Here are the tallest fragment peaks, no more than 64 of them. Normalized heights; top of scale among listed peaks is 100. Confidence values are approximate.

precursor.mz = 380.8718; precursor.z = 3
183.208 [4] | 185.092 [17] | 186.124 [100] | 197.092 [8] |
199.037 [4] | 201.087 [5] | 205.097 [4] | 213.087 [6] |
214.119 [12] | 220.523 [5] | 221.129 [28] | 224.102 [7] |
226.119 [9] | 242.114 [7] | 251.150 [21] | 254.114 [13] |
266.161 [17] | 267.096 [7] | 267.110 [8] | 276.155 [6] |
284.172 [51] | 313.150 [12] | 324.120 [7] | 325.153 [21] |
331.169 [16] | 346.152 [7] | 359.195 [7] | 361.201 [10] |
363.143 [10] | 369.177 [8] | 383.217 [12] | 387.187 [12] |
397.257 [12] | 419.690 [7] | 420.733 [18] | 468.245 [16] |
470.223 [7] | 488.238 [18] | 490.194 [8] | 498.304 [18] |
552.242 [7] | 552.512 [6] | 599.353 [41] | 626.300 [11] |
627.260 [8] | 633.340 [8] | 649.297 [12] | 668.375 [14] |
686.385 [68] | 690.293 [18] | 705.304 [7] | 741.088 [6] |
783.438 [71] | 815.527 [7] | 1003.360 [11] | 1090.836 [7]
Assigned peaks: {"y2 +HK": 284.172, "y3 +L": 397.257, "y4 +T": 498.304, "y5 +T": 599.353, "y6 +S": 686.385, "y7 +P": 783.438, "y8^2 +G": 420.733, "b2 +NV": 214.119, "y2-18": 266.161, "y6-18": 668.375, "y7-18^2": 383.217, "b2-17": 197.092, "a2": 186.124, "internal PS": 185.092, "internal SGP-18": 224.102, "internal SGP": 242.114, "internal LH": 251.150, "internal PSTT": 387.187}
Rank 1: NVSGPSTTLHK
Certainty: very high
PTMs: none | Formula: C48H81N15O17 | Calculated monoisotopic mass: 1139.5935 Da | Precursor error: +0.1 ppm | Share of listed intensity explained: 58% | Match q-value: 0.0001 | Protein: Kelch repeat-containing protein 1 (KEL1, P38853) | Protein's organism: Saccharomyces cerevisiae | Neutral mass: 1139.594 Da | Order not fixed by the main ion series: N1-V2, H10-K11

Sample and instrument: Sample species: Saccharomyces cerevisiae. Recorded for this sample: material: affinity pull-down eluate. enzyme=trypsin. Data were collected on Orbitrap Fusion Lumos. Peaks come from MaxQuant's processed lists, in which most multiply charged fragments are given as 1+.